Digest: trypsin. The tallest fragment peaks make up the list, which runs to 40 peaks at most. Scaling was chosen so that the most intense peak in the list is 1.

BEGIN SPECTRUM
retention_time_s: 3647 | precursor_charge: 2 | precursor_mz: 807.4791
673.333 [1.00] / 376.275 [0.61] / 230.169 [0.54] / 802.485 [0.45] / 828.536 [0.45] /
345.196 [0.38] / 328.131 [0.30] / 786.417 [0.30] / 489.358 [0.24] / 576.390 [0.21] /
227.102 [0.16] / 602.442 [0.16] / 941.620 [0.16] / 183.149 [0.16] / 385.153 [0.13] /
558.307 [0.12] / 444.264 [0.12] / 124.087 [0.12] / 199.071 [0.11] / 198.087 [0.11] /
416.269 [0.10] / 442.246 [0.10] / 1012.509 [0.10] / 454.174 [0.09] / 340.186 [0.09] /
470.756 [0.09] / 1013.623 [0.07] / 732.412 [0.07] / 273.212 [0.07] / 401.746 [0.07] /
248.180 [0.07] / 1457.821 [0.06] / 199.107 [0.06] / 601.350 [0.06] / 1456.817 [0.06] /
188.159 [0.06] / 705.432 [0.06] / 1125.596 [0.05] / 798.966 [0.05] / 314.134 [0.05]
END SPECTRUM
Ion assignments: {"y_1": 376.275, "y_2": 489.358, "y_3": 602.442, "y_5": 828.536, "y_6": 941.620, "b_1": 345.196, "b_2": 444.264, "b_3": 558.307, "b_4": 673.333, "b_5": 786.417, "b_7": 1012.509, "b_8": 1125.596, "a_2": 416.269, "parent-NH3^2": 798.966, "int PE-CO": 199.107, "int PE": 227.102, "int LPE": 340.186, "intact tag": 230.169}
Match: (tmt)-DVNDLPELLK(tmt) - near certain
Modifications: a TMT 6/10/11-plex tag on the N-terminus and a TMT 6/10/11-plex tag on K10
Elemental formula: C67[13C]8H126N14[15N]2O22
Monoisotopic mass: 1612.9442 Da
Mass error: -0.3 ppm
Cleavages seen: 8 of 9
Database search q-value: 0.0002
Stretches of unproven order: P6-E7